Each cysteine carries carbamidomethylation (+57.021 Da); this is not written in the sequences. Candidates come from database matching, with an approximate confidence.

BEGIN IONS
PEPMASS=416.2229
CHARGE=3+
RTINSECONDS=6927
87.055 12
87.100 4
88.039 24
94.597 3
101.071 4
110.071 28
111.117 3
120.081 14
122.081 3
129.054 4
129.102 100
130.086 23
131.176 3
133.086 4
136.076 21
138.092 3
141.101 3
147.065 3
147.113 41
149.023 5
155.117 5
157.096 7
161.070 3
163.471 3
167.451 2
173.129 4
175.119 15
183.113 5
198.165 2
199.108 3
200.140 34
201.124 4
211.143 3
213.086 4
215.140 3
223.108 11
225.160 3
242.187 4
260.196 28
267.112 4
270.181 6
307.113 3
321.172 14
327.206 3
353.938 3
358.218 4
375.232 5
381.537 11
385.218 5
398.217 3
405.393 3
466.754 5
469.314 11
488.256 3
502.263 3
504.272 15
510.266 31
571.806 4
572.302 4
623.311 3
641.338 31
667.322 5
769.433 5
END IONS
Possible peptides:
1) NLSYKHESLR 0.99
Modifications: none | Elemental formula: C54H87N17O17 | Share of listed intensity explained: 35% | Bond coverage: 7 of 9 | Taxon: Helicobacter pylori | Order not fixed by the main ion series: N1-L2, S8-L9
Interpreted peaks: 175.119 -> y1; 375.232 -> y3; 504.272 -> y4; 641.338 -> y5; 321.172 -> y5^2; 769.433 -> y6; 385.218 -> y6^2; 466.754 -> y7^2; 510.266 -> y8^2; 87.055 -> a1; 200.140 -> a2; 110.071 -> immonium H; 136.076 -> immonium Y

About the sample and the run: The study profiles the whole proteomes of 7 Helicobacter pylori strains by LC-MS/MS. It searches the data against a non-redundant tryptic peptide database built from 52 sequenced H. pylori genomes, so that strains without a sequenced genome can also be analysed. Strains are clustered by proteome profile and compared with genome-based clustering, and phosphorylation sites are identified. The sample: organism: Helicobacter pylori. Digestion: trypsin.